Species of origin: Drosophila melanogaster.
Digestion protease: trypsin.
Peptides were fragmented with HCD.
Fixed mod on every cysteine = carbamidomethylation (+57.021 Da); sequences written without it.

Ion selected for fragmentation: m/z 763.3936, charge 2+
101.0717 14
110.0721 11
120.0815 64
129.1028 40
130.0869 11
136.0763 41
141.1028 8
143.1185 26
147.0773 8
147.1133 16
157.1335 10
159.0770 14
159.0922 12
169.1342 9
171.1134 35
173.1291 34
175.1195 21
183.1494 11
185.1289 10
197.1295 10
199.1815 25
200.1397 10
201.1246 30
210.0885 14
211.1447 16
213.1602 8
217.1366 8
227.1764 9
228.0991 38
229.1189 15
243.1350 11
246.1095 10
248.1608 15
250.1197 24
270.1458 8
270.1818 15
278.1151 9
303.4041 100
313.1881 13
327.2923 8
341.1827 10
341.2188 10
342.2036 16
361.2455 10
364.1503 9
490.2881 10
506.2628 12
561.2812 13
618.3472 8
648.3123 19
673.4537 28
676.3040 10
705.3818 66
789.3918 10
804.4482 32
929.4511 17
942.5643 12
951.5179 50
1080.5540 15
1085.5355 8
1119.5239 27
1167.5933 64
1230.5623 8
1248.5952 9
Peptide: ASSLSEFVSQELTK (high)
PTMs: none; Formula: C66H108N16O25; Monoisotopic mass: 1524.7672 Da; Precursor error: +3.6 ppm; Backbone bonds with an ion: 12 of 13; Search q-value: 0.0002; Order not shown by the fragments: A1-S2
Ions assigned: 101.0717 (immonium Q), 120.0815 (immonium F), 129.1028 (y_1-H2O), 130.0869 (y_1-NH3), 147.1133 (y_1), 159.0770 (b_2), 228.0991 (b_3-H2O), 246.1095 (b_3), 248.1608 (y_2), 341.1827 (b_4-H2O), 361.2455 (y_3), 364.1503 (internal-SEF), 490.2881 (y_4), 618.3472 (y_5), 705.3818 (y_6), 804.4482 (y_7), 951.5179 (y_8), 1080.5540 (y_9), 1167.5933 (y_10)